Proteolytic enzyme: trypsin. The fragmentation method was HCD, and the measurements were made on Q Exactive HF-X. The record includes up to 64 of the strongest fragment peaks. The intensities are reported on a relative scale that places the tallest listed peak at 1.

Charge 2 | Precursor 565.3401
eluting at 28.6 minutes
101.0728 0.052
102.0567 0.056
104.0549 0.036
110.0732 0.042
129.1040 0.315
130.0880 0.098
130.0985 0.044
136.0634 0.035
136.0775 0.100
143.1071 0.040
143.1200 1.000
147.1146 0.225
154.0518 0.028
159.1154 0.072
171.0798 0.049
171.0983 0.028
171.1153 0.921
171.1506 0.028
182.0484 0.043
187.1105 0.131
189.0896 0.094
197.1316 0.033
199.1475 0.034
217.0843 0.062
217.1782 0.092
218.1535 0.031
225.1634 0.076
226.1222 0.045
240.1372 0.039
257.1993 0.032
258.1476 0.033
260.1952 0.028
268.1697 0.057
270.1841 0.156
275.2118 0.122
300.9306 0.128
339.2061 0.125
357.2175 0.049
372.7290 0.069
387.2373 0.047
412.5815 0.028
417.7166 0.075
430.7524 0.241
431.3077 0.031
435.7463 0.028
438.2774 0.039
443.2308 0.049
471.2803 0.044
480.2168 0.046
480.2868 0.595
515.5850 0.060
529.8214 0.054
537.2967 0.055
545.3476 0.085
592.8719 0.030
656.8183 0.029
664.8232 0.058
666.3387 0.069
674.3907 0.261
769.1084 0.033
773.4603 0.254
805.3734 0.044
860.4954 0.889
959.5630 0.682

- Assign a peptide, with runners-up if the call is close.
    AVVSVENGVKK - confident, 99%

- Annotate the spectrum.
  102.0567 -> E immonium, 129.1040 -> y1-H2O, 130.0880 -> y1-NH3, 143.1200 -> a2, 147.1146 -> y1, 159.1154 -> int VS-CO, 171.1153 -> b2, 171.1506 -> int VV-CO, 187.1105 -> int VS, 199.1475 -> int VV, 257.1993 -> y2-H2O, 270.1841 -> b3, 275.2118 -> y2, 339.2061 -> b4-H2O, 357.2175 -> b4, 387.2373 -> y7++, 430.7524 -> y8++, 431.3077 -> y4, 438.2774 -> b5-H2O, 471.2803 -> y9-H2O++, 480.2868 -> y9++, 529.8214 -> y10++, 545.3476 -> y5, 674.3907 -> y6, 773.4603 -> y7, 860.4954 -> y8, 959.5630 -> y9

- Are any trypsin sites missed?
  Yes, 1: after K10.